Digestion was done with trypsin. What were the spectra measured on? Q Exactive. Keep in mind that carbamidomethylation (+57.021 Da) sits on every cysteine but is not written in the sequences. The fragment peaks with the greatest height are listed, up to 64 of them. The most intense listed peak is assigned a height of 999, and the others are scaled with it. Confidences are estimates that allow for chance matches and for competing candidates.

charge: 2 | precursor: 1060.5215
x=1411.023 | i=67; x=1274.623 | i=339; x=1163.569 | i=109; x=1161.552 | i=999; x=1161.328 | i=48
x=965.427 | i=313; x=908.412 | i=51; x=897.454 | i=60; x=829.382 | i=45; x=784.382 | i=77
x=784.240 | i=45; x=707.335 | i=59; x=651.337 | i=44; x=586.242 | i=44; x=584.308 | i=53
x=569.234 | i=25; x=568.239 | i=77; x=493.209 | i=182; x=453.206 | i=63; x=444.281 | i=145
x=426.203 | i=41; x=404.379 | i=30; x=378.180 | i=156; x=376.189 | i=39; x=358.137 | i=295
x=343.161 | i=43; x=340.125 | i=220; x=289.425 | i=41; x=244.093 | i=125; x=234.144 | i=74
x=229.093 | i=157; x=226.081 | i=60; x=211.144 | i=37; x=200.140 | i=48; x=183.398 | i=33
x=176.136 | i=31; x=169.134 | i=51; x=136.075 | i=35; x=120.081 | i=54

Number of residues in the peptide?
It has 20 residues.

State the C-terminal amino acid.
Residue: lysine (K).

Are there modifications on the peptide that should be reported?
No.

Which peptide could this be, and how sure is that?
ENNLDFILPVGGGSTIDCAK - 0.99

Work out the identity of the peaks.
120.081 F immonium
200.140 y2-H2O
211.144 LP internal
226.081 b2-H2O
229.093 NN internal
244.093 b2
340.125 b3-H2O
343.161 NLD internal
358.137 b3
378.180 y3
453.206 b4-H2O
493.209 y4
568.239 b5-H2O
586.242 b5
707.335 y6
829.382 b7-NH3
908.412 y9
965.427 y10
1161.552 y12
1274.623 y13

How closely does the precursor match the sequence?
Using the theoretical m/z of 1060.5201, one obtains an error of +1.4 ppm.

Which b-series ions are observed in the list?
b2, b3 and b5.

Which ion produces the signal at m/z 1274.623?
m/z 1274.623 is y13: the last 13 residues (LPVGGGSTIDCAK), charge 1+.